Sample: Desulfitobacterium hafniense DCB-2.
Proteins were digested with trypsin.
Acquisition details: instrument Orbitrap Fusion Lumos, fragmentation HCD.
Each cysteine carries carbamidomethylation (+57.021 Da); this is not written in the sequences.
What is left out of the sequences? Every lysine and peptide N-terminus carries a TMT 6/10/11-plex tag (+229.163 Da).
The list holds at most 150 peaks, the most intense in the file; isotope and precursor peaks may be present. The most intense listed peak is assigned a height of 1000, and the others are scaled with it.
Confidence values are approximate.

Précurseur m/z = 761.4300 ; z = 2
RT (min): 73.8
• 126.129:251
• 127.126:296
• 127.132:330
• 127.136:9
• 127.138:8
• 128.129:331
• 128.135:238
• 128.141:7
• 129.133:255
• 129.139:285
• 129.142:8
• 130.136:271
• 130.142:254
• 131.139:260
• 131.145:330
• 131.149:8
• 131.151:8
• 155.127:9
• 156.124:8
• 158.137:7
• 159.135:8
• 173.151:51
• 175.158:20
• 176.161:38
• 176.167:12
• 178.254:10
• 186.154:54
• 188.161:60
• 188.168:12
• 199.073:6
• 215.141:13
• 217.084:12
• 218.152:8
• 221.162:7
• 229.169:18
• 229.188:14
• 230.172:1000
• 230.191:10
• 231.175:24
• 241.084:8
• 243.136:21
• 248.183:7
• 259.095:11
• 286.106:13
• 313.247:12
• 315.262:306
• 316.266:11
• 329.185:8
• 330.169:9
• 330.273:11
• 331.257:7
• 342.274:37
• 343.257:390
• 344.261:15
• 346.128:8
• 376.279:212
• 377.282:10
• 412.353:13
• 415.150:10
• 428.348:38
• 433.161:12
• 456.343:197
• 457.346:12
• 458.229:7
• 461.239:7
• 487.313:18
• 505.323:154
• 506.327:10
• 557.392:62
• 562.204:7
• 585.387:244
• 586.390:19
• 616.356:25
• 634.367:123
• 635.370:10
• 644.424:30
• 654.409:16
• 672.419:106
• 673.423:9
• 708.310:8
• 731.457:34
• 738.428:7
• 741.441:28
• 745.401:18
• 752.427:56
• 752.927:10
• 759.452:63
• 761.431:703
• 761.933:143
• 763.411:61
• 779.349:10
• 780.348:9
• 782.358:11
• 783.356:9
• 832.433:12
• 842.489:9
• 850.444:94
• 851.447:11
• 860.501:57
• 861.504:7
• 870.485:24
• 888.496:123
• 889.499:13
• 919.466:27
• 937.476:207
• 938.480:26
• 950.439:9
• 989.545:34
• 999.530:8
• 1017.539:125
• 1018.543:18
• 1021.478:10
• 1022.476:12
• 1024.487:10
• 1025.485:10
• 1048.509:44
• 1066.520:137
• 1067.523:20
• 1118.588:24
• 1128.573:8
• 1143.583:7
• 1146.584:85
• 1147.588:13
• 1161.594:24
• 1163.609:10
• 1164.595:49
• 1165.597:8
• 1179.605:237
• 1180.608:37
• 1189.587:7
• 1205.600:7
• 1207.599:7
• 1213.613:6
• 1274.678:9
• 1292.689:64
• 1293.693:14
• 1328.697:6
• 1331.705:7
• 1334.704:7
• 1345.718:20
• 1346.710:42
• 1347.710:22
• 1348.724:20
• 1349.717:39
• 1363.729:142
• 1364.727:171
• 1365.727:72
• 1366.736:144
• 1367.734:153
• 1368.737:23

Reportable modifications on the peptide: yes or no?
Nope.

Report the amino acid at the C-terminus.
The residue is lysine (K).

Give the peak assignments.
m/z 376.279: y1
m/z 505.323: y2
m/z 634.367: y3
m/z 763.411: y4
m/z 850.444: y5
m/z 937.476: y6
m/z 1066.520: y7
m/z 1179.605: y8
m/z 343.257: b1
m/z 456.343: b2
m/z 585.387: b3
m/z 672.419: b4
m/z 759.452: b5
m/z 888.496: b6
m/z 1017.539: b7
m/z 1146.584: b8
m/z 487.313: y2-H2O
m/z 616.356: y3-H2O
m/z 745.401: y4-H2O
m/z 832.433: y5-H2O
m/z 919.466: y6-H2O
m/z 1048.509: y7-H2O
m/z 1161.594: y8-H2O
m/z 654.409: b4-H2O
m/z 741.441: b5-H2O
m/z 870.485: b6-H2O
m/z 999.530: b7-H2O
m/z 1128.573: b8-H2O
m/z 315.262: a1
m/z 428.348: a2
m/z 557.392: a3
m/z 644.424: a4
m/z 731.457: a5
m/z 860.501: a6
m/z 989.545: a7
m/z 1118.588: a8
m/z 752.427: p-H2O++
m/z 761.431: p++
m/z 199.073: internal ES-H2O
m/z 215.141: internal LE-CO
m/z 217.084: internal ES
m/z 241.084: internal EE-H2O
m/z 243.136: internal LE
m/z 259.095: internal EE
m/z 330.169: internal LES
m/z 346.128: internal SEE
m/z 433.161: internal ESSE
m/z 230.172: cleaved tag
m/z 126.129: tag reporter
m/z 127.126: tag reporter
m/z 127.132: tag reporter
m/z 127.136: tag reporter
m/z 127.138: tag reporter
m/z 128.129: tag reporter
m/z 128.135: tag reporter
m/z 128.141: tag reporter
m/z 129.133: tag reporter
m/z 129.139: tag reporter
m/z 129.142: tag reporter
m/z 130.136: tag reporter
m/z 130.142: tag reporter
m/z 131.139: tag reporter
m/z 131.145: tag reporter
m/z 131.149: tag reporter
m/z 131.151: tag reporter
m/z 231.175: cleaved tag isotope
m/z 316.266: a1 isotope
m/z 344.261: b1 isotope
m/z 377.282: y1 isotope
m/z 457.346: b2 isotope
m/z 506.327: y2 isotope
m/z 586.390: b3 isotope
m/z 635.370: y3 isotope
m/z 673.423: b4 isotope
m/z 752.927: p-H2O++ isotope
m/z 761.933: p++ isotope
m/z 851.447: y5 isotope
m/z 861.504: a6 isotope
m/z 889.499: b6 isotope
m/z 938.480: y6 isotope
m/z 1018.543: b7 isotope
m/z 1067.523: y7 isotope
m/z 1147.588: b8 isotope
m/z 1180.608: y8 isotope

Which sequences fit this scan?
- ILESSEEEK: 99%

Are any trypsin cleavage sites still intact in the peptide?
No, none.

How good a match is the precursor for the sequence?
Since the calculated m/z is 761.4243, the error works out to +7.6 ppm.